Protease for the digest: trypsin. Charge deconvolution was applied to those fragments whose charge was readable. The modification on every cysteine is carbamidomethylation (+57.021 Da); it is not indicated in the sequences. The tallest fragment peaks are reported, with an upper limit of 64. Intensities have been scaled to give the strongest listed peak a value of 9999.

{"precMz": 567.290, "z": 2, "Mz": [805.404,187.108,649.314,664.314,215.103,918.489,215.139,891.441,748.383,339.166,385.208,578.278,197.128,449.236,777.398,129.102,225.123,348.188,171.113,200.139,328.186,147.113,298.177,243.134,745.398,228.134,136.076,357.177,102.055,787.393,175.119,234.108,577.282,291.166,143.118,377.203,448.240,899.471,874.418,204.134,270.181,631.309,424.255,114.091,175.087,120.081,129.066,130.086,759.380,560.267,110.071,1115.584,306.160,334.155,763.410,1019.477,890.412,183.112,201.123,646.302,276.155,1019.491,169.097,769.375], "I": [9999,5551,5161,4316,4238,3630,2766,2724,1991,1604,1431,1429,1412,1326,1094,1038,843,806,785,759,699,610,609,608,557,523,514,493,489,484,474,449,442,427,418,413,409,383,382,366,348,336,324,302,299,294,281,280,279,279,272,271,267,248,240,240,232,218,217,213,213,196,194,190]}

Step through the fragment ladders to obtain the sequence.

The precursor at m/z 567.290, charge 2+, has a neutral mass of 1132.565 Da.

Series: y; read from: C-terminus; start: water plus a proton (19.018):
y1 147.113: +128.095 = K
y2 276.155: +129.042 = E
y3 377.203: +101.048 = T
y4 448.240: +71.037 = A
y5 577.282: +129.042 = E
y6 664.314: +87.032 = S
y7 777.398: +113.084 = L/I
y8 891.441: +114.043 = N
Remaining mass between the last y ion and MH+: 242.13 = possibly E + L/I, or K + N

In the b series, reading runs from the N-terminus and begins at a proton (1.007):
b2 243.134: +242.127 = possibly E + L/I, or K + N
b3 357.177: +114.043 = N

Combined: [242.127]NLSEATEK. These steps give only the mass of each gap. Leu and Ile weigh the same, so both are written L.

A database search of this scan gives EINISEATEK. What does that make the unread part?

Gap 242.127 -> EI (242.127)
The whole peptide comes to 1132.561 Da, against 1132.565 measured.

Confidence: high
Identified fragments:
ion	m/z
a1	102.055
y1-H2O	129.102
y1-NH3	130.086
y1	147.113
a2	215.139
b2-H2O	225.123
b2	243.134
y2	276.155
b3-H2O	339.166
b3	357.177
y3	377.203
y4	448.240
y5	577.282
y6-H2O	646.302
y6	664.314
y7-H2O	759.380
y7	777.398
y8-NH3	874.418
y8	891.441